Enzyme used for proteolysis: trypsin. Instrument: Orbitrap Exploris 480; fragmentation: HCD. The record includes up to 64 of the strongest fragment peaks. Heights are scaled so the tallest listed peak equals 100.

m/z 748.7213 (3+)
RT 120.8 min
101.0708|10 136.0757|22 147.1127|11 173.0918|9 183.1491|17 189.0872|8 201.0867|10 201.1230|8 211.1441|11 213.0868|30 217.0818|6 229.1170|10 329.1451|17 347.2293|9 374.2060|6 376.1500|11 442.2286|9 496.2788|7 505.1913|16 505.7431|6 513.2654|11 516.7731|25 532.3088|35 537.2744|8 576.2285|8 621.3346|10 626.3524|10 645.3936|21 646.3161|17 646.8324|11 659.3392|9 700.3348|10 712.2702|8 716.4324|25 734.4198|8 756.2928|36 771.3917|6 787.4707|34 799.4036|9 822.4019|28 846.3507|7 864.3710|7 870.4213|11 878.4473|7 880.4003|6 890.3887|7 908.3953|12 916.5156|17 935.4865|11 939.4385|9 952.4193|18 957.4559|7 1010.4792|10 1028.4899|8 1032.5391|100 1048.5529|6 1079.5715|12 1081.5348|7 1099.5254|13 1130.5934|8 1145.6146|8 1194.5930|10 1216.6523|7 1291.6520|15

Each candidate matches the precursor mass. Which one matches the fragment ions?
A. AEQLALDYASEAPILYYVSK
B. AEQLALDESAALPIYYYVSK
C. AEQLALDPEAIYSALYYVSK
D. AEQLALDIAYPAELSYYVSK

(B)

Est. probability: 0.99
What each peak is: 101.0708 = Imm-Q; 136.0757 = Imm-Y; 147.1127 = y1+; 173.0918 = a2+; 183.1491 = LP-CO internal; 189.0872 = ES-CO internal; 201.0867 = b2+; 201.1230 = LD-CO internal; 211.1441 = LP internal; 217.0818 = ES internal; 229.1170 = LD internal; 329.1451 = b3+; 374.2060 = PIY internal; 442.2286 = b4+; 496.2788 = y4+; 513.2654 = b5+; 516.7731 = y8++; 626.3524 = b6+; 659.3392 = y5+; 700.3348 = PIYYY internal; 799.4036 = PIYYYV internal; 822.4019 = y6+; 870.4213 = b8+; 935.4865 = y7+; 939.4385 = b9-H2O+; 957.4559 = b9+; 1010.4792 = b10-H2O+; 1028.4899 = b10+; 1032.5391 = y8+; 1099.5254 = b11+; 1145.6146 = y9+; 1194.5930 = b12-H2O+; 1216.6523 = y10+; 1291.6520 = b13-H2O+